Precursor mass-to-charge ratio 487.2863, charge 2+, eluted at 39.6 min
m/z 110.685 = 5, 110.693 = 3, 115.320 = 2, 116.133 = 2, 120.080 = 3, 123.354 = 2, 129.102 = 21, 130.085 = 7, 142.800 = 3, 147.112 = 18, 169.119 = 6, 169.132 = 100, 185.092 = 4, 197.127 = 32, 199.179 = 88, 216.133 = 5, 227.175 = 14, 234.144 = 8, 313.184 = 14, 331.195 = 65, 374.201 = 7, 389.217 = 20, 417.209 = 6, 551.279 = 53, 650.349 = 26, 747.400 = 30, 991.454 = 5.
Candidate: LLPVGYPSK
Confidence: 0.99
Elemental formula: C47H76N10O12 | Precursor error: -6.5 ppm | Protein's organism: Homo sapiens | Stretches of unproven order: G5-Y6
Explained peaks: {"147.112": "y(1)", "234.144": "y(2)", "331.195": "y(3)", "551.279": "y(5)", "650.349": "y(6)", "747.400": "y(7)", "374.201": "y(7) 2+", "227.175": "b(2)", "129.102": "y(1)-H2O", "130.085": "y(1)-NH3", "216.133": "y(2)-H2O", "313.184": "y(3)-H2O", "199.179": "a(2)", "169.132": "internal PV-CO", "185.092": "internal PS", "197.127": "internal PV", "417.209": "internal PVGY"}

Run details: Sample origin: Homo sapiens. Precursor fragmentation: HCD.